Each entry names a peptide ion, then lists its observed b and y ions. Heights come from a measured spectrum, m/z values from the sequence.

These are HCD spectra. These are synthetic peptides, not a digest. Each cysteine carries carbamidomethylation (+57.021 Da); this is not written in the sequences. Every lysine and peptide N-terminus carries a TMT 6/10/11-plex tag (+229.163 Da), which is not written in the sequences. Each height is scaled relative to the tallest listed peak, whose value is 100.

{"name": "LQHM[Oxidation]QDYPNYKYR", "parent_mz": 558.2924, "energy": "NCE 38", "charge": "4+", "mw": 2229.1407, "mz": [175.119, 304.690, 338.182, 343.254, 348.224, 357.205, 378.207, 429.755, 442.237, 471.313, 486.777, 499.750, 535.303, 581.282, 608.372, 616.835, 674.348, 695.440, 738.378, 811.895, 858.503, 1069.599], "intensity": [12.0, 49.0, 3.0, 25.0, 2.0, 3.0, 10.0, 3.0, 3.0, 100.0, 4.0, 12.0, 55.0, 2.0, 23.0, 63.0, 24.0, 1.0, 25.0, 2.0, 1.0, 4.0], "annotation": ["y1", "b3++", "y2", "b1", "y3++", "y6+++", "b4++", "y4++", "b5++", "b2", "y5++", "b6++", "y6++", "b7++", "b3", "y7++", "y8++", "y3", "y9++", "y10++", "y4", "y6"]}

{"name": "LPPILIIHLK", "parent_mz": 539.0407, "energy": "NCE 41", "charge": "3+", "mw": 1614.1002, "mz": [313.713, 343.254, 370.255, 376.276, 440.307, 489.360, 537.360, 588.408, 626.419, 636.934, 650.444, 739.503, 763.528, 852.587, 876.612, 965.671, 989.696], "intensity": [38.0, 70.0, 3.0, 85.0, 17.0, 100.0, 1.0, 1.0, 64.0, 5.0, 85.0, 23.0, 77.0, 7.0, 22.0, 3.0, 7.0], "annotation": ["y3++", "b1", "y4++", "y1", "b2", "y2", "b3", "y8++", "y3", "y9++", "b4", "y4", "b5", "y5", "b6", "y6", "b7"]}

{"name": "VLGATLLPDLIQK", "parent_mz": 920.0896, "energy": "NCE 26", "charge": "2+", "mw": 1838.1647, "mz": [329.239, 442.323, 730.502, 784.513, 897.597, 942.582, 1055.666], "intensity": [40.0, 20.0, 20.0, 40.0, 80.0, 100.0, 20.0], "annotation": ["b1", "b2", "y4", "b6", "b7", "y6", "y7"]}

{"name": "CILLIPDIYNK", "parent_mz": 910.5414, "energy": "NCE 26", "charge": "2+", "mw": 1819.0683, "mz": [376.276, 390.201, 490.319, 503.285, 616.369, 653.382, 729.453, 766.466, 842.537, 881.493, 978.546, 1054.617, 1091.630, 1167.701, 1204.714, 1317.798, 1330.764, 1430.882, 1444.807], "intensity": [5.0, 11.0, 5.0, 15.0, 20.0, 6.0, 38.0, 17.0, 88.0, 3.0, 100.0, 10.0, 20.0, 2.0, 13.0, 11.0, 2.0, 5.0, 2.0], "annotation": ["y1", "b1", "y2", "b2", "b3", "y3", "b4", "y4", "b5", "y5", "y6", "b7", "y7", "b8", "y8", "y9", "b9", "y10", "b10"]}

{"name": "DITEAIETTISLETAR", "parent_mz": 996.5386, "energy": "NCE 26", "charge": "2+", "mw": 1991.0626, "mz": [175.119, 345.197, 347.204, 458.281, 559.329, 676.362, 688.371, 759.409, 789.446, 872.493, 890.494, 991.542, 1001.535, 1102.583, 1120.584, 1203.631, 1233.668, 1304.706, 1433.748, 1534.796, 1645.873, 1647.880], "intensity": [26.0, 31.2, 24.7, 49.3, 27.3, 19.5, 77.9, 62.4, 24.7, 57.1, 23.4, 87.0, 80.5, 22.1, 100.0, 26.0, 62.4, 88.3, 44.2, 75.3, 32.5, 44.2], "annotation": ["y1", "b1", "y3", "b2", "b3", "y6", "b4", "b5", "y7", "b6", "y8", "y9", "b7", "b8", "y10", "b9", "y11", "y12", "y13", "y14", "b13", "y15"]}

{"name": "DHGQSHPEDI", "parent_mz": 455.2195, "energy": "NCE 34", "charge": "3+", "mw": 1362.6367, "mz": [132.102, 241.632, 247.129, 270.142, 334.172, 345.197, 376.171, 377.688, 446.217, 473.224, 482.256, 539.278, 559.265, 616.778, 667.336, 754.368, 891.427], "intensity": [35.0, 55.0, 24.0, 15.0, 32.0, 70.0, 6.0, 17.0, 100.0, 32.0, 24.0, 20.0, 33.0, 57.0, 64.0, 61.0, 19.0], "annotation": ["y1", "b2++", "y2", "b3++", "b4++", "b1", "y3", "b5++", "b6++", "y4", "b2", "b3", "b8++", "b9++", "b4", "b5", "b6"]}

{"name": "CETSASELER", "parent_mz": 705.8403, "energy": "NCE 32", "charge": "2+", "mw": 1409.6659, "mz": [175.119, 304.162, 390.201, 417.246, 519.243, 546.288, 620.291, 633.320, 704.357, 778.360, 791.389, 865.392, 892.437, 994.435, 1021.480, 1107.519, 1236.562], "intensity": [100.0, 6.0, 26.0, 39.0, 25.0, 3.0, 11.0, 6.0, 5.0, 18.0, 10.0, 13.0, 18.0, 29.0, 13.0, 7.0, 15.0], "annotation": ["y1", "y2", "b1", "y3", "b2", "y4", "b3", "y5", "y6", "b5", "y7", "b6", "y8", "b7", "y9", "b8", "b9"]}

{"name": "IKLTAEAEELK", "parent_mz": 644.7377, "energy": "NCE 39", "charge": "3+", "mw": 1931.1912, "mz": [245.184, 343.254, 350.760, 376.276, 407.302, 457.826, 474.266, 489.360, 493.344, 557.865, 593.384, 618.402, 657.905, 722.427, 747.445, 778.969, 795.479, 813.596, 818.482, 914.644, 947.525, 985.681, 1018.562, 1114.724, 1119.609, 1232.694, 1314.803, 1443.846], "intensity": [1.0, 22.0, 29.0, 100.0, 29.0, 55.0, 3.0, 52.0, 33.0, 89.0, 34.0, 35.0, 48.0, 40.0, 24.0, 8.0, 10.0, 3.0, 25.0, 3.0, 10.0, 4.0, 11.0, 6.0, 7.0, 4.0, 3.0, 2.0], "annotation": ["y2++", "b1", "b2++", "y1", "b3++", "b4++", "y6++", "y2", "b5++", "b6++", "b7++", "y3", "b8++", "b9++", "y4", "b10++", "y10++", "b3", "y5", "b4", "y6", "b5", "y7", "b6", "y8", "y9", "b8", "b9"]}

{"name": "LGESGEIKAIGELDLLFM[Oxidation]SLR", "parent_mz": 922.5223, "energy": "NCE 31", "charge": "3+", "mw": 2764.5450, "mz": [175.119, 343.254, 636.882, 672.400, 728.942, 757.453, 802.414, 821.974, 878.516, 895.507, 936.030, 982.576, 992.572, 1049.114, 1119.124, 1122.648, 1123.618, 1212.156, 1309.682], "intensity": [11.1, 22.2, 33.3, 44.4, 66.7, 11.1, 11.1, 33.3, 22.2, 44.4, 100.0, 11.1, 33.3, 33.3, 11.1, 11.1, 11.1, 22.2, 22.2], "annotation": ["y1", "b1", "b8++", "b9++", "b10++", "b11++", "b6", "b12++", "b13++", "y7", "b14++", "y15++", "b15++", "b16++", "y18++", "b17++", "y9", "y20++", "y11"]}

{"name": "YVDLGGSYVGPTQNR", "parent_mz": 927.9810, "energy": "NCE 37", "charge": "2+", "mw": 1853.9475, "mz": [175.119, 289.162, 393.234, 417.220, 492.302, 518.268, 607.329, 615.321, 672.342, 720.413, 771.411, 777.434, 834.456, 921.488, 934.474, 1021.506, 1078.528, 1084.551, 1135.549, 1183.620, 1240.641, 1248.633, 1363.660, 1462.729], "intensity": [22.0, 5.0, 66.0, 5.0, 22.0, 2.0, 100.0, 8.0, 26.0, 15.0, 10.0, 12.0, 11.0, 26.0, 7.0, 6.0, 9.0, 22.0, 33.0, 13.0, 12.0, 73.0, 25.0, 22.0], "annotation": ["y1", "y2", "b1", "y3", "b2", "y4", "b3", "y5", "y6", "b4", "y7", "b5", "b6", "b7", "y8", "y9", "y10", "b8", "y11", "b9", "b10", "y12", "y13", "y14"]}

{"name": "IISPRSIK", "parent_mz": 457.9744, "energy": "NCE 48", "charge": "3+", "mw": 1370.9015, "mz": [343.254, 376.276, 398.766, 415.276, 442.282, 456.338, 458.793, 489.360, 543.370, 576.392, 1029.662], "intensity": [100.0, 69.0, 10.0, 5.0, 3.0, 56.0, 3.0, 19.0, 43.0, 28.0, 2.0], "annotation": ["b1", "y1", "b5++", "y5++", "b6++", "b2", "y6++", "y2", "b3", "y3", "y7"]}

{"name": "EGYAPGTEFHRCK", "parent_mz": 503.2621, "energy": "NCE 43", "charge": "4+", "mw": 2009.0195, "mz": [326.183, 346.707, 359.213, 376.276, 415.237, 416.234, 454.238, 488.771, 536.306, 553.292, 579.298, 603.816, 632.327, 650.335, 680.853, 692.407, 804.409, 826.414, 829.466], "intensity": [1.0, 4.0, 27.0, 11.0, 13.0, 95.0, 2.0, 19.0, 18.0, 13.0, 100.0, 13.0, 50.0, 27.0, 22.0, 1.0, 2.0, 1.0, 1.0], "annotation": ["y5+++", "y3++", "b1", "y1", "y4++", "b2", "y9+++", "y5++", "y2", "y6++", "b3", "y7++", "y8++", "b4", "y9++", "y3", "b6", "y12++", "y4"]}